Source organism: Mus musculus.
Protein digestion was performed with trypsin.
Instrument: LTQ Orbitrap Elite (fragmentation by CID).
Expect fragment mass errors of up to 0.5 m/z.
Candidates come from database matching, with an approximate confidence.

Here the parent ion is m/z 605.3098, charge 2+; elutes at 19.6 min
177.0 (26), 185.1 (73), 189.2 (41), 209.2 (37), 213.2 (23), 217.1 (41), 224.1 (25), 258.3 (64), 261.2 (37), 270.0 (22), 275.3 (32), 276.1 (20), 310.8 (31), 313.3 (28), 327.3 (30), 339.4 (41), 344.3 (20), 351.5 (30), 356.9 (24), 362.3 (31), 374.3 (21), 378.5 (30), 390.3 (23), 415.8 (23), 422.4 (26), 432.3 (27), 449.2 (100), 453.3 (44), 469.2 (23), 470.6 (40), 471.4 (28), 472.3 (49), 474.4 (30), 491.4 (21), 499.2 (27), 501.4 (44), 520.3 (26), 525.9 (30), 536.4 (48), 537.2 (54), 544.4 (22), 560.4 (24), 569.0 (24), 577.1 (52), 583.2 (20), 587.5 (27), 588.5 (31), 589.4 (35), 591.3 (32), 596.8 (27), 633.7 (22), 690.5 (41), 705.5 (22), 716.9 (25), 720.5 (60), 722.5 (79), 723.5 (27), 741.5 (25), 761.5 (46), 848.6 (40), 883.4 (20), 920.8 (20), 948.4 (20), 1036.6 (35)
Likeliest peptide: AAPSYSLASTNK, probability 0.99
Elemental formula: C52H84N14O19 | Calculated mass: 1208.6037 Da | Mass error: +1.1 ppm | Share of listed intensity explained: 24% | Cleavages seen: 6 of 11 | Protein match: Protein CIMAP1C (CIMAP1C, Q810P2) | Species: Mus musculus | Residues whose order the peaks leave open: A1-S4, S6-L7, N11-K12
Fragment annotation:
177.0 26 ?
185.1 73 ?
189.2 41 ?
209.2 37 ?
213.2 23 ?
217.1 41 ?
224.1 25 ?
258.3 64 ?
261.2 37 y2
270.0 22 ?
275.3 32 ?
276.1 20 ?
310.8 31 ?
313.3 28 ?
327.3 30 b4
339.4 41 ?
344.3 20 y3-H2O
351.5 30 ?
356.9 24 ?
362.3 31 y3
374.3 21 ?
378.5 30 ?
390.3 23 ?
415.8 23 ?
422.4 26 ?
432.3 27 y4-NH3
449.2 100 y4
453.3 44 ?
469.2 23 ?
470.6 40 ?
471.4 28 ?
472.3 49 b5-H2O
474.4 30 ?
491.4 21 ?
499.2 27 ?
501.4 44 ?
520.3 26 y5
525.9 30 ?
536.4 48 ?
537.2 54 ?
544.4 22 ?
560.4 24 ?
569.0 24 ?
577.1 52 ?
583.2 20 ?
587.5 27 ?
588.5 31 ?
589.4 35 ?
591.3 32 ?
596.8 27 ?
633.7 22 ?
690.5 41 b7
705.5 22 ?
716.9 25 ?
720.5 60 y7
722.5 79 ?
723.5 27 ?
741.5 25 ?
761.5 46 b8
848.6 40 b9
883.4 20 y8
920.8 20 ?
948.4 20 ?
1036.6 35 ?